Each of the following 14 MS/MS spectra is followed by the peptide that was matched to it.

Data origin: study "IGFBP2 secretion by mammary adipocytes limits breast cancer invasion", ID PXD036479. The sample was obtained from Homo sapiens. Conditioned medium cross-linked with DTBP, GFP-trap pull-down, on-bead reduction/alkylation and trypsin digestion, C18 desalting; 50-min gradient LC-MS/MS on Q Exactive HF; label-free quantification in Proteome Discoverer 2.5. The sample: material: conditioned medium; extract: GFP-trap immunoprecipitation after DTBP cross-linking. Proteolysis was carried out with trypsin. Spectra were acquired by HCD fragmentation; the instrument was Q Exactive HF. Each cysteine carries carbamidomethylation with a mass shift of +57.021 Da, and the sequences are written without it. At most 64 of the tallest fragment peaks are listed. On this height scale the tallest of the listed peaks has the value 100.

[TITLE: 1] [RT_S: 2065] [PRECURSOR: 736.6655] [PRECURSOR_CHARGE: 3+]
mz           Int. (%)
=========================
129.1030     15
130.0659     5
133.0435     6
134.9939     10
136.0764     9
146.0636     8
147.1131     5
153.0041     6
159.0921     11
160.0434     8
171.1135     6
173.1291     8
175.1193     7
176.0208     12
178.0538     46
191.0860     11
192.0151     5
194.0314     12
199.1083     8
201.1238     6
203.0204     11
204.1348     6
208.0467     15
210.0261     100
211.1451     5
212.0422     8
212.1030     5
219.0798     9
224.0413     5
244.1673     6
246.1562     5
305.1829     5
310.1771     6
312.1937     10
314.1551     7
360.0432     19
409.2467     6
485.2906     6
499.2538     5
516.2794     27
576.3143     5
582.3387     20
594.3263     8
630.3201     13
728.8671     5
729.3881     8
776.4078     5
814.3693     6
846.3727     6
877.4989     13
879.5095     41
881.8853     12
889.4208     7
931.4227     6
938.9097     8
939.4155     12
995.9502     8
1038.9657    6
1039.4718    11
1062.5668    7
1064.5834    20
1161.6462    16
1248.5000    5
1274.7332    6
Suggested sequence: MSLNGQRGECWCVNPNTGK [high]
Protein's organism: Homo sapiens
Fragment assignments: 516.2794 [y5], 129.1030 [y1-H2O], 630.3201 [y6], 881.8853 [y15²⁺], 939.4155 [y16²⁺ M+1], 1039.4718 [y18²⁺ M+1], 159.0921 [imm(W)], 191.0860 [a2], 219.0798 [b2], 729.3881 [y7], 938.9097 [y16²⁺], 889.4208 [y8], 314.1551 [b3-H2O], 204.1348 [y2], 133.0435 [imm(C(cam))], 1038.9657 [y18²⁺], 499.2538 [y5-NH3], 305.1829 [y3], 147.1131 [y1]

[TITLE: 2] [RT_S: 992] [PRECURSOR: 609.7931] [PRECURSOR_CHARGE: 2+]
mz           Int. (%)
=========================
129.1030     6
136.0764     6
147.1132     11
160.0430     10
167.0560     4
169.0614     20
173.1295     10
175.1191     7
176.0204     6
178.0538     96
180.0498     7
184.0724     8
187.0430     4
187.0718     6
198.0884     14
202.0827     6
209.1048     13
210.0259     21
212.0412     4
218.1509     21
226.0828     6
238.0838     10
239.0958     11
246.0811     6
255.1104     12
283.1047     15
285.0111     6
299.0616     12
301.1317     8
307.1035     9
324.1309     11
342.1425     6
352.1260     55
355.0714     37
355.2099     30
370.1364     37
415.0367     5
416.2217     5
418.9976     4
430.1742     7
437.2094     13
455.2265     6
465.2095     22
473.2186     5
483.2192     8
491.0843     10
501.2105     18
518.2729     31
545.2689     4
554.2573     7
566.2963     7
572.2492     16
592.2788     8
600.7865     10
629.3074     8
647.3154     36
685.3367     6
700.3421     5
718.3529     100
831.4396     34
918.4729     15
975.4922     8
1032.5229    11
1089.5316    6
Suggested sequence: EGGGSLAEYHAK [high]
Protein's organism: Bos taurus
Fragment assignments: 718.3529 [y6], 370.1364 [b5-H2O], 647.3154 [y5], 831.4396 [y7], 518.2729 [y4], 355.2099 [y3], 218.1509 [y2], 169.0614 [b2-H2O], 501.2105 [int AEYH], 283.1047 [b4-H2O], 918.4729 [y8], 209.1048 [int HA], 147.1132 [y1], 1032.5229 [y10], 600.7865 [precursor-H2O²⁺], 629.3074 [y5-H2O], 301.1317 [int YH], 975.4922 [y9], 483.2192 [b6-H2O], 184.0724 [int GGS-H2O], 430.1742 [int EYH], 554.2573 [b7-H2O], 129.1030 [y1-H2O], 136.0764 [imm(Y)], 187.0718 [b2], 202.0827 [int GGS], 1089.5316 [y11], 226.0828 [b3-H2O], 416.2217 [y7²⁺], 700.3421 [y6-H2O], 545.2689 [y11²⁺]

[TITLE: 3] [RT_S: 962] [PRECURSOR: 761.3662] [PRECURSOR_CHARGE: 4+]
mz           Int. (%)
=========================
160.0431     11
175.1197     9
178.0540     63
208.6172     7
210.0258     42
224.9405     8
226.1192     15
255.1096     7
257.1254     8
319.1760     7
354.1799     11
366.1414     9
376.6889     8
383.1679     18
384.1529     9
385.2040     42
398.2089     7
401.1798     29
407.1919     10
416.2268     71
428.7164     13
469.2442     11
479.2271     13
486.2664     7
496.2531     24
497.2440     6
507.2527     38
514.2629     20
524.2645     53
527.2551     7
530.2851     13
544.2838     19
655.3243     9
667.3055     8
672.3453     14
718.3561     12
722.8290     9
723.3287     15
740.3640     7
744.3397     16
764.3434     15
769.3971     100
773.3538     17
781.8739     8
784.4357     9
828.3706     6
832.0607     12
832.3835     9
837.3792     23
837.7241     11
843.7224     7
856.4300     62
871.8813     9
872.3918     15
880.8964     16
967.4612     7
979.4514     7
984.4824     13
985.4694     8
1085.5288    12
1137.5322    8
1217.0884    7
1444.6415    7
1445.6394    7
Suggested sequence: GSQGAIPPPDKAQHNDSEQTQSPQQPGSR [fairly high]
Protein's organism: Homo sapiens
Fragment assignments: 769.3971 [y7], 416.2268 [y4], 856.4300 [y8], 385.2040 [y7²⁺], 401.1798 [b5], 496.2531 [b6-H2O], 514.2629 [b6], 544.2838 [y5], 383.1679 [b5-H2O], 226.1192 [int PQ], 764.3434 [y14-NH3²⁺], 672.3453 [y6], 428.7164 [y8²⁺], 984.4824 [y9], 1085.5288 [y10], 354.1799 [int PQQ], 407.1919 [int PPPD], 384.1529 [b5-NH3], 175.1197 [y1], 655.3243 [y6-NH3], 376.6889 [y7-NH3²⁺], 1137.5322 [b22²⁺], 257.1254 [int QQ], 398.2089 [y4-H2O], 255.1096 [b3-H2O], 486.2664 [a6], 843.7224 [y23³⁺], 967.4612 [y9-NH3], 979.4514 [b19²⁺], 208.6172 [y4²⁺], 527.2551 [y5-NH3], 319.1760 [y3], 497.2440 [b6-NH3]

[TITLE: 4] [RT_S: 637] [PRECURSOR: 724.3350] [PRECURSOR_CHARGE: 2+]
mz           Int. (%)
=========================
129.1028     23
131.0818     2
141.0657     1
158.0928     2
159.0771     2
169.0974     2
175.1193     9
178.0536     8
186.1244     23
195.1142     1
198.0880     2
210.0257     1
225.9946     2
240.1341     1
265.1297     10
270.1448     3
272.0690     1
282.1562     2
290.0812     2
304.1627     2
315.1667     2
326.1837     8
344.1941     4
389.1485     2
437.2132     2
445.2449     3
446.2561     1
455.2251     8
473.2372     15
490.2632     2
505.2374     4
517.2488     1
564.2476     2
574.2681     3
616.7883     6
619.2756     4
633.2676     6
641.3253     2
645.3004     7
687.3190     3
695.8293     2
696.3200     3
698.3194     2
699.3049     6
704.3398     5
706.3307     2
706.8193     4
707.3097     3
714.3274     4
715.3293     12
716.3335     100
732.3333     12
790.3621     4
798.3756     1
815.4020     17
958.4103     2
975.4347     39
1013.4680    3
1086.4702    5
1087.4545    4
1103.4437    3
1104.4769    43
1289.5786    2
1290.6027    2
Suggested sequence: GTGKECVPNSNER [high]
Protein's organism: Bos taurus
Fragment assignments: 716.3335 [y6], 1104.4769 [y9], 975.4347 [y8], 186.1244 [int GK], 815.4020 [y7], 473.2372 [b5], 732.3333 [b7], 715.3293 [precursor-H2O²⁺], 175.1193 [y1], 455.2251 [b5-H2O], 326.1837 [b4-H2O], 645.3004 [y11²⁺], 616.7883 [y10²⁺], 699.3049 [y6-NH3], 633.2676 [b6], 704.3398 [a7], 1086.4702 [y9-H2O], 619.2756 [y5], 505.2374 [y4], 714.3274 [b7-H2O], 344.1941 [b4], 1087.4545 [y9-NH3], 445.2449 [a5], 958.4103 [y8-NH3], 389.1485 [int ECV], 198.0880 [b3-H2O], 304.1627 [y2], 695.8293 [y12²⁺], 698.3194 [y6-H2O], 159.0771 [b2], 290.0812 [int EC], 131.0818 [a2], 315.1667 [int GKE], 564.2476 [b11-NH3²⁺], 158.0928 [y1-NH3], 141.0657 [b2-H2O], 517.2488 [int KECV], 272.0690 [int EC-H2O], 798.3756 [y7-NH3]

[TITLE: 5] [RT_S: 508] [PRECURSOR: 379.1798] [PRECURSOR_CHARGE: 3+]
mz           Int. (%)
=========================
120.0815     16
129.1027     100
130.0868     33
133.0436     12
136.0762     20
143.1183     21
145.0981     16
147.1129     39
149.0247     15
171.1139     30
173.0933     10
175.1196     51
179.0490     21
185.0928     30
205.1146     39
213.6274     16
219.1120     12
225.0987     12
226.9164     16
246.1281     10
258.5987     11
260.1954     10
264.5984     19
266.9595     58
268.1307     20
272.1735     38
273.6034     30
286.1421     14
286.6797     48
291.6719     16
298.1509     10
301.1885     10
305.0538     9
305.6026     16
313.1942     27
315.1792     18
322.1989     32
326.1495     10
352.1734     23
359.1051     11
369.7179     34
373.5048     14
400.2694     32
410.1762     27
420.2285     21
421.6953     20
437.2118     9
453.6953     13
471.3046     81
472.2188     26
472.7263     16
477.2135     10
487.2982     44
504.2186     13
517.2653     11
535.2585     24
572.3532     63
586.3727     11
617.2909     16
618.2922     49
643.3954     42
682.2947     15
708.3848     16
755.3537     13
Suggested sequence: KTSHM(ox)DCIK [high]
Protein's organism: Bos taurus
Fragment assignments: 129.1027 [y1-H2O], 618.2922 [y5-CH4SO], 147.1129 [y1], 130.0868 [y1-NH3], 410.1762 [y6²⁺], 472.2188 [y8-CH4SO²⁺], 535.2585 [y4], 420.2285 [y3], 268.1307 [y4²⁺], 421.6953 [y7-CH4SO²⁺], 682.2947 [y5], 373.5048 [precursor-NH3³⁺], 755.3537 [y6-CH4SO], 504.2186 [y8²⁺], 453.6953 [y7²⁺], 219.1120 [b4-NH3²⁺], 133.0436 [imm(C(cam))], 260.1954 [y2], 437.2118 [b4-NH3]

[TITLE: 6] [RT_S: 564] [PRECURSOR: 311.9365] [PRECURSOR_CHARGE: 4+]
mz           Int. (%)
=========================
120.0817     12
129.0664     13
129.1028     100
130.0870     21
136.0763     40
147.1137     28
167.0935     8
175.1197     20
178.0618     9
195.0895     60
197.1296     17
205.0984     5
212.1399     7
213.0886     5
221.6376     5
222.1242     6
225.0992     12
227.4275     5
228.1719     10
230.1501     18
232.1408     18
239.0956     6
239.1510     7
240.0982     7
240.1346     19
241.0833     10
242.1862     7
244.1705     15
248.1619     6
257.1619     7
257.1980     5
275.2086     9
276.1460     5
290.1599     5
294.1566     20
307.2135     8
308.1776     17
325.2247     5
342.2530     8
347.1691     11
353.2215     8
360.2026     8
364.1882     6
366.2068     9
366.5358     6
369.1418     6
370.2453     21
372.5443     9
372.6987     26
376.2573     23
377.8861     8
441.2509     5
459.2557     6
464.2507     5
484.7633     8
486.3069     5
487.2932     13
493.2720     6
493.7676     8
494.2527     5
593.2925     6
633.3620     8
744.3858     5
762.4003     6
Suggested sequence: KKTQEEVAALK [fairly high]
Protein's organism: Homo sapiens
Fragment assignments: 129.1028 [b2²⁺], 147.1137 [y1], 372.6987 [b6²⁺], 130.0870 [y1-NH3], 308.1776 [b5²⁺], 484.7633 [b9-NH3²⁺], 242.1862 [y2-H2O], 493.2720 [b9²⁺], 364.1882 [b6-NH3²⁺], 257.1980 [b2], 744.3858 [b6], 486.3069 [b4]

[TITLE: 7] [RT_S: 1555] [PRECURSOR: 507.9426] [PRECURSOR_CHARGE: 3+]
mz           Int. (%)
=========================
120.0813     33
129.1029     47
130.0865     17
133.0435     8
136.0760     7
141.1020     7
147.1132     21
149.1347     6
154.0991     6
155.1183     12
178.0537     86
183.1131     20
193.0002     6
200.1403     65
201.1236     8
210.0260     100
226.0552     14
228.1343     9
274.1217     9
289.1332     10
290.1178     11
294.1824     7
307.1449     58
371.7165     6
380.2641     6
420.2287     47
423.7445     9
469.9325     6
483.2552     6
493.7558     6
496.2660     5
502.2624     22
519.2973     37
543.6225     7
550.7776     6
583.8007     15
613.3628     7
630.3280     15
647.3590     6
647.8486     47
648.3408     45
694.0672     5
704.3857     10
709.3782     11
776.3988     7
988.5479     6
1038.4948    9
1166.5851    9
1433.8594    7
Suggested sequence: NLKKENFEVLCK [high]
Protein's organism: Bos taurus
Fragment assignments: 200.1403 [a2], 307.1449 [y2], 647.8486 [y10²⁺], 420.2287 [y3], 129.1029 [y1-H2O], 648.3408 [y5], 519.2973 [y4], 120.0813 [imm(F)], 502.2624 [b8²⁺], 147.1132 [y1], 130.0865 [y1-NH3], 630.3280 [y5-H2O], 583.8007 [y9²⁺], 290.1178 [y2-NH3], 289.1332 [y2-H2O], 704.3857 [y11²⁺], 228.1343 [b2], 1038.4948 [y8], 1166.5851 [y9], 274.1217 [int LC], 133.0435 [imm(C(cam))], 613.3628 [b5], 493.7558 [b8-NH3²⁺]

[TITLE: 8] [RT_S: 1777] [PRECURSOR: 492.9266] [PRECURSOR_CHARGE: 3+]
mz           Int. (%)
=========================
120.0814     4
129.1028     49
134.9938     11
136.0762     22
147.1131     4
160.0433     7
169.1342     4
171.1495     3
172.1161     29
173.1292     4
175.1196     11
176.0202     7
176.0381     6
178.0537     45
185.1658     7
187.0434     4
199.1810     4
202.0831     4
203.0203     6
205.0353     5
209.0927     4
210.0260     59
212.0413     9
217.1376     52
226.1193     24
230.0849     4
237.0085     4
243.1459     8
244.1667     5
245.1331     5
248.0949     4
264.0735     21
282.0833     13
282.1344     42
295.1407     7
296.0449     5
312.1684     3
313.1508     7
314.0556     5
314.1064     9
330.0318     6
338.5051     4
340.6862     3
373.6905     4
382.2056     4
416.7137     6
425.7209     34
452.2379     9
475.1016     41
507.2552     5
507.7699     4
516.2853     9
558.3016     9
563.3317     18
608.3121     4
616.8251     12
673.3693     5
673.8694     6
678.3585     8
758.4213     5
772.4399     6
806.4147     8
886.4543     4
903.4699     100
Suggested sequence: MLSNKPQDFQIR [high]
Protein's organism: Homo sapiens
Fragment assignments: 903.4699 [y7], 217.1376 [a2], 563.3317 [y4], 616.8251 [y10²⁺], 175.1196 [y1], 516.2853 [y8²⁺], 452.2379 [y7²⁺], 806.4147 [y6], 678.3585 [y5], 673.8694 [y11²⁺ M+1], 673.3693 [y11²⁺], 245.1331 [b2], 120.0814 [imm(F)], 886.4543 [y7-NH3], 608.3121 [y10-NH3²⁺], 507.7699 [y8-NH3²⁺]

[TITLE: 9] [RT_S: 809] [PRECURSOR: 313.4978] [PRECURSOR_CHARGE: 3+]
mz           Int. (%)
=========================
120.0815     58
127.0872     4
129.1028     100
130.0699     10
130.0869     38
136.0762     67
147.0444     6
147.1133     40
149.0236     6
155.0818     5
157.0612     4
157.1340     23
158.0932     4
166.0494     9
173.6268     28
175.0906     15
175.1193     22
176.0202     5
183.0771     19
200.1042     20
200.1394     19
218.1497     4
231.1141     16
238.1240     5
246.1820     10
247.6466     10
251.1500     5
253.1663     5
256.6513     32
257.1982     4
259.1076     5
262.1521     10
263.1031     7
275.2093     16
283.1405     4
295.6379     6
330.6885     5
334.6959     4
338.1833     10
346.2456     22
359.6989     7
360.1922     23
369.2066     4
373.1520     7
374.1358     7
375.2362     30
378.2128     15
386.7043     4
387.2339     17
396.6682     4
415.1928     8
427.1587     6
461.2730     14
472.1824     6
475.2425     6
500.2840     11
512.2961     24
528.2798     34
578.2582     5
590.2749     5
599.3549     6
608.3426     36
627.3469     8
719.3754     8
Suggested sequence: MAQFDAKK [high]
Protein's organism: Homo sapiens
Fragment assignments: 129.1028 [y1-H2O], 120.0815 [imm(F)], 147.1133 [y1], 130.0869 [y1-NH3], 608.3426 [y5], 173.6268 [y3²⁺], 360.1922 [y6-NH3²⁺], 346.2456 [y3], 275.2093 [y2], 175.0906 [a2], 461.2730 [y4], 719.3754 [y6-NH3], 359.6989 [y6-H2O²⁺], 257.1982 [y2-H2O]

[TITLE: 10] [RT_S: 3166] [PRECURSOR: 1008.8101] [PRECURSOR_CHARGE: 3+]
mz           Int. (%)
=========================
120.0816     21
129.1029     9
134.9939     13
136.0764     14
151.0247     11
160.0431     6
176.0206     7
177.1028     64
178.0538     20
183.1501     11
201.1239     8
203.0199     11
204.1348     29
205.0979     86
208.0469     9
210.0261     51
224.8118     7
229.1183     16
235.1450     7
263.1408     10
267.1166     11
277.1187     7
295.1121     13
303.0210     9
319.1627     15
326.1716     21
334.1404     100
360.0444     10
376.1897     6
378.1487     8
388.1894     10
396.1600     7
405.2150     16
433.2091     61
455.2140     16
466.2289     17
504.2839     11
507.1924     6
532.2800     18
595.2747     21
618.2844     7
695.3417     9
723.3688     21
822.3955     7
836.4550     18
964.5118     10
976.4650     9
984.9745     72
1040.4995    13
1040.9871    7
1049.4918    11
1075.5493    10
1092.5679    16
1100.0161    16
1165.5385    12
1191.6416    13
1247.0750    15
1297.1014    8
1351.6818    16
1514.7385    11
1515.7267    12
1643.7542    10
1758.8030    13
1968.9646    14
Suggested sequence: GFEVVYMTEPIDEYCVQQLKEFDGK [high]
Fragment assignments: 334.1404 [b3], 205.0979 [b2], 984.9745 [y16²⁺], 177.1028 [a2], 433.2091 [b4], 204.1348 [y2], 120.0816 [imm(F)], 595.2747 [y5], 723.3688 [y6], 326.1716 [int PID], 836.4550 [y7], 532.2800 [b5], 466.2289 [y4], 1092.5679 [y9], 405.2150 [a4], 1100.0161 [y18²⁺], 229.1183 [int EV], 1351.6818 [y11], 455.2140 [int EPID], 319.1627 [y3], 1247.0750 [y20²⁺], 1968.9646 [y16], 136.0764 [imm(Y)], 295.1121 [int YM], 1191.6416 [y10], 1040.4995 [y17-H2O²⁺], 1758.8030 [y14], 1165.5385 [y19²⁺], 1049.4918 [y17²⁺], 1514.7385 [y12], 504.2839 [a5], 267.1166 [int YM-CO], 964.5118 [y8], 263.1408 [int VY], 1075.5493 [y9-NH3], 129.1029 [y1-H2O], 976.4650 [y16-NH3²⁺], 695.3417 [b6], 378.1487 [int YMT-H2O], 201.1239 [int EV-CO], 822.3955 [y13²⁺], 235.1450 [int VY-CO], 396.1600 [int YMT], 1040.9871 [y17-NH3²⁺], 277.1187 [int FE], 376.1897 [int FEV]

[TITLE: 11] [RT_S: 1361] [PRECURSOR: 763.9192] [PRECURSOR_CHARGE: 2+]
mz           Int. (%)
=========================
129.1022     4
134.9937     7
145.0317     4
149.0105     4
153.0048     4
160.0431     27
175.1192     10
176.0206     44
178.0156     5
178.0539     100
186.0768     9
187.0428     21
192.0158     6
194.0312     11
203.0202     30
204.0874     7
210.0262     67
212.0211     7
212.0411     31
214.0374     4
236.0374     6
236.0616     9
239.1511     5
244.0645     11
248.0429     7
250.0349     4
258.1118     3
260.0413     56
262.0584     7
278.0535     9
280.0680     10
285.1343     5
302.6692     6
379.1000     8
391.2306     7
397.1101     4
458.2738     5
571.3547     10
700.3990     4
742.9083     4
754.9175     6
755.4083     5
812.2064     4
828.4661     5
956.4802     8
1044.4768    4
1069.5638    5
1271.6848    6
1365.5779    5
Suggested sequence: SKNKLEVTVESHR [fairly high]
Protein's organism: Homo sapiens
Fragment assignments: 571.3547 [b5], 175.1192 [y1], 956.4802 [y8], 391.2306 [b7-H2O²⁺], 754.9175 [precursor-H2O²⁺], 1069.5638 [y9], 458.2738 [b4], 755.4083 [precursor-NH3²⁺], 700.3990 [b6]

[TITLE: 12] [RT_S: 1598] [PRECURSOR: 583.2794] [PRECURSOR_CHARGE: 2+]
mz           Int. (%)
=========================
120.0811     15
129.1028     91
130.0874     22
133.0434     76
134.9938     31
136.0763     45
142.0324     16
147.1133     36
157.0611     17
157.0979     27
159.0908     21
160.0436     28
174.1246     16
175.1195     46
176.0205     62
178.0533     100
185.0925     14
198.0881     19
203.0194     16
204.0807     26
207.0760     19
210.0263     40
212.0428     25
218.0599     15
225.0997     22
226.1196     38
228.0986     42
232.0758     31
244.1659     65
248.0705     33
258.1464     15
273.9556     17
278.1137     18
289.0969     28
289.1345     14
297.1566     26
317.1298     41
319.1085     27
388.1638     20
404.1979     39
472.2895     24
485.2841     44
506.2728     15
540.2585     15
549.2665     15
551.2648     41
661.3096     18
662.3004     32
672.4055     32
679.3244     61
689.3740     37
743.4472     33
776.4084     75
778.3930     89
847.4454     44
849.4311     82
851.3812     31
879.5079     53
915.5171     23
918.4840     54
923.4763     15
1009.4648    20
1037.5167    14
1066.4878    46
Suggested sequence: VGCAVQFCPK [high]
Protein's organism: Homo sapiens
Fragment assignments: 129.1028 [a2], 778.3930 [y6], 849.4311 [y7], 133.0434 [imm(C(cam))], 244.1659 [y2], 679.3244 [y5], 1066.4878 [y9], 317.1298 [b3], 551.2648 [y4], 404.1979 [y3], 147.1133 [y1], 662.3004 [y5-NH3], 289.0969 [int GCA], 157.0979 [b2], 130.0874 [y1-NH3], 388.1638 [b4], 1009.4648 [y8], 120.0811 [imm(F)], 289.1345 [a3]

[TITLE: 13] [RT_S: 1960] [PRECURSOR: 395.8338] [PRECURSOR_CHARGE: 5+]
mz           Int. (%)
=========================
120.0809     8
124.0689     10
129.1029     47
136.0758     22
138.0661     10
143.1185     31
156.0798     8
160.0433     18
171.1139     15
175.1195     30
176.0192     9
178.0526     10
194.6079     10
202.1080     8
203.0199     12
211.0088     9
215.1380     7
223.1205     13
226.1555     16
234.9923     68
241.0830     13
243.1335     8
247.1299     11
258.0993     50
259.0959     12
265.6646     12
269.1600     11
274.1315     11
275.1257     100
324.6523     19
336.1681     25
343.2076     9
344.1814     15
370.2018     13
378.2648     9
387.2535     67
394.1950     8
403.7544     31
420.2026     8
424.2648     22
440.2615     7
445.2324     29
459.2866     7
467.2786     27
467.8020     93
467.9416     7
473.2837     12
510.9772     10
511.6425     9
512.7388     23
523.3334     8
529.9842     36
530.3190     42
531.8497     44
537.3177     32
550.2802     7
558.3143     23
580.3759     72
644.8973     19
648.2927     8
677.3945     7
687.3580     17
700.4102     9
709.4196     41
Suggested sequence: HHLGLEEPKKLRPPPAR [high]
Protein's organism: Homo sapiens
Fragment assignments: 275.1257 [b2], 467.8020 [y8²⁺], 580.3759 [y10²⁺], 387.2535 [y10³⁺], 531.8497 [y9²⁺], 530.3190 [a5], 709.4196 [y12²⁺], 529.9842 [y14³⁺], 537.3177 [y5], 143.1185 [int LG-CO], 403.7544 [y7²⁺], 175.1195 [y1], 445.2324 [b4], 558.3143 [b5], 644.8973 [y11²⁺], 687.3580 [b6], 226.1555 [int PK], 344.1814 [b6²⁺], 171.1139 [int LG], 223.1205 [b4²⁺], 370.2018 [b3-H2O], 473.2837 [y12³⁺], 247.1299 [a2], 269.1600 [y5²⁺], 194.6079 [b3²⁺], 138.0661 [b2²⁺], 510.9772 [y13³⁺], 700.4102 [y12-H2O²⁺], 343.2076 [y3], 523.3334 [y9-NH3²⁺], 243.1335 [int LE], 215.1380 [int LE-CO], 440.2615 [y4], 459.2866 [y8-NH3²⁺]

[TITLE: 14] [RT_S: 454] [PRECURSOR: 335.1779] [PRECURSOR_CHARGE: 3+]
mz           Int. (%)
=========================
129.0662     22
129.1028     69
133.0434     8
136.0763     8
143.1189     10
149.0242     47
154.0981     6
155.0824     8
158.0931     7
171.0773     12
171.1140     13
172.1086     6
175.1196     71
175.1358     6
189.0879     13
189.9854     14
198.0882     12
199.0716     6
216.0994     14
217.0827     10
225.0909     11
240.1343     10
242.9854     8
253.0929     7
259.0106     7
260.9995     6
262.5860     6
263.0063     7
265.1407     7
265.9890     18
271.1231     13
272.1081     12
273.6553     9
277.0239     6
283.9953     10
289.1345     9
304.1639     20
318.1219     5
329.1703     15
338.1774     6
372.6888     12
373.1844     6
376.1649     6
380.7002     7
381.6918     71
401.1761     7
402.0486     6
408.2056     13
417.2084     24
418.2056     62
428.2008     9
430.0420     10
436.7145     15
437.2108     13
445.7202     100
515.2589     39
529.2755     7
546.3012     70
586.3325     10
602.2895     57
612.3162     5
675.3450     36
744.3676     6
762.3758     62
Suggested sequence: LGASEKNER [high]
Protein's organism: Homo sapiens
Fragment assignments: 445.7202 [y8²⁺], 175.1196 [y1], 381.6918 [y6²⁺], 546.3012 [y4], 762.3758 [y6], 418.2056 [y3], 675.3450 [y5], 417.2084 [y7²⁺], 129.0662 [int GA], 304.1639 [y2], 436.7145 [y8-H2O²⁺], 329.1703 [precursor-H2O³⁺], 216.0994 [int GAS], 408.2056 [y7-H2O²⁺], 171.1140 [b2], 437.2108 [y8-NH3²⁺], 189.0879 [int SE-CO], 372.6888 [y6-H2O²⁺], 198.0882 [int GAS-H2O], 217.0827 [int SE], 143.1189 [a2], 273.6553 [y4²⁺], 158.0931 [y1-NH3], 401.1761 [y3-NH3], 265.1407 [y4-NH3²⁺], 529.2755 [y4-NH3], 744.3676 [y6-H2O], 338.1774 [y5²⁺], 199.0716 [int SE-H2O], 373.1844 [y6-NH3²⁺]